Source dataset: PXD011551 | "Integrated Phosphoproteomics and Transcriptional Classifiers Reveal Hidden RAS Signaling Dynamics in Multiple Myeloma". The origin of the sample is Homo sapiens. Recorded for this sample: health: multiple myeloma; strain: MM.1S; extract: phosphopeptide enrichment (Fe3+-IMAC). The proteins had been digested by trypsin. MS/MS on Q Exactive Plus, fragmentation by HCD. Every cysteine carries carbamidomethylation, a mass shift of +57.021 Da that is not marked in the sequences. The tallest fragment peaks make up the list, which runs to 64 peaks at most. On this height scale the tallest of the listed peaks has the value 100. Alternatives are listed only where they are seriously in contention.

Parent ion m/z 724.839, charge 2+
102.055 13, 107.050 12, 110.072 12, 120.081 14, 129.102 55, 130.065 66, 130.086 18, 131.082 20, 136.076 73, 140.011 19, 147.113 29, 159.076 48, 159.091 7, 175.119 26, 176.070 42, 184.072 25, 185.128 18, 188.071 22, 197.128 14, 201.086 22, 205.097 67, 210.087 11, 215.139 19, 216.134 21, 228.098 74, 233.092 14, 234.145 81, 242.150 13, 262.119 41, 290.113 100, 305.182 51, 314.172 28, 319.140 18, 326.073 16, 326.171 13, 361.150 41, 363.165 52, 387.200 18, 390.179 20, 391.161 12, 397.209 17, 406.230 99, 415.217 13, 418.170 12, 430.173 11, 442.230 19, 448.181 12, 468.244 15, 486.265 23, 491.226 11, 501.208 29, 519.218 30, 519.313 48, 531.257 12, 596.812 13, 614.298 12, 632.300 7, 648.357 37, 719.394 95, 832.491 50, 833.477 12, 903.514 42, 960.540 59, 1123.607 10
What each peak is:
* 147.113 = y1 +K
* 234.145 = y2 +S
* 305.182 = y3 +A
* 406.230 = y4 +T
* 519.313 = y5 +I
* 648.357 = y6 +E
* 719.394 = y7 +A
* 903.514 = y9 +AL
* 960.540 = y10 +G
* 1123.607 = y11 +Y
* 159.076 = b2 +TG
* 326.073 = b3 +S[+79.9663]
* 129.102 = y1-18
* 130.086 = y1-17
* 216.134 = y2-18
* 596.812 = y12-98^2+
* 228.098 = b3-98
* 391.161 = b4-98
* 448.181 = b5-98
* 519.218 = b6-98
* 632.300 = b7-98
* 131.082 = a2
* 185.128 = internal-AL
* 197.128 = internal-IT-18
* 201.086 = internal-AE
* 215.139 = internal-IT
* 242.150 = internal-GAL
* 314.172 = internal-LAE
* 415.217 = internal-AEIT
* 102.055 = Imm-E
* 136.076 = Imm-Y
Candidate peptides:
* TGS[+79.9663]YGALAEITASK | very high, 99%
Molecular formula: C59H98N15O25P
Calculated monoisotopic mass: 1447.6596 Da
Backbone bonds with an ion: 11 of 13
Organism: Homo sapiens
Neutral mass: 1447.663 Da
Order taken from the database: T1-G2, A6-L7